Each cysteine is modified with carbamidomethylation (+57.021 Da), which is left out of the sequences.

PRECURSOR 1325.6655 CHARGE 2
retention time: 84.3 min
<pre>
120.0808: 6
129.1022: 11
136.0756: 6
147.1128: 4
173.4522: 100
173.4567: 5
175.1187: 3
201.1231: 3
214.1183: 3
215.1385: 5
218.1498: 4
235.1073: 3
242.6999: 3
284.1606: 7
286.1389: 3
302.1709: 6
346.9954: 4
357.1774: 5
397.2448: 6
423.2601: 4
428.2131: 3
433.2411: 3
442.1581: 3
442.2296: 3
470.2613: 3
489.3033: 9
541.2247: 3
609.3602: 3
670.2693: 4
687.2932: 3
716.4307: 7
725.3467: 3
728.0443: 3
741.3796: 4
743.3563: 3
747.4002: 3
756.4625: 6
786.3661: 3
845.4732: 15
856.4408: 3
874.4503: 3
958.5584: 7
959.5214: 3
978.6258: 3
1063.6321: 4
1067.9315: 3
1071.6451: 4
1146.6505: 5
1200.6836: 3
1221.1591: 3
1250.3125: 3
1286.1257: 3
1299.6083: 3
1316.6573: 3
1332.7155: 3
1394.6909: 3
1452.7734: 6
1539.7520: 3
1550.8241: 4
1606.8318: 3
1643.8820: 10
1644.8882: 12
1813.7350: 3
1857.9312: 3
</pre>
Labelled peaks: y1 = 147.1128 | y2 = 218.1498 | y5 = 489.3033 | y7 = 716.4307 | y8 = 845.4732 | y9 = 958.5584 | y10 = 1071.6451 | y11 = 1200.6836 | b2 = 215.1385 | b3 = 302.1709 | b9 = 874.4503 | y1-H2O = 129.1022 | y2-NH3 = 201.1231 | b3-H2O = 284.1606 | b4-H2O = 397.2448 | b8-H2O = 743.3563 | b9-H2O = 856.4408 | precursor-H2O^2 = 1316.6573 | internal IEN = 357.1774 | internal LIEN = 470.2613
Proposed peptide: TLSISDSGIGM(ox)NEEELIENLGTIAK, probability 0.90
PTMs: oxidation on M11
Error: +4.1 ppm
Intensity explained: 29%
Cleavages seen: 11 of 24
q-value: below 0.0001
Order not fixed by the main ion series: T1-L2, I4-I9, G10-E14, N19-L20, G21-I23

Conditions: Species in the dataset: Sulfurospirillum multivorans and Sulfurospirillum cavolei NBRC 109482. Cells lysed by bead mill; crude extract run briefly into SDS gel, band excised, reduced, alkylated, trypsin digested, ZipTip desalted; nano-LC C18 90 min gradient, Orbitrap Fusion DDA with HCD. Conditions of this sample: material: cells; extract: crude extract, short SDS gel cleanup. The enzyme used for digestion was trypsin. The spectra come from Orbitrap Fusion, and fragmentation was by HCD.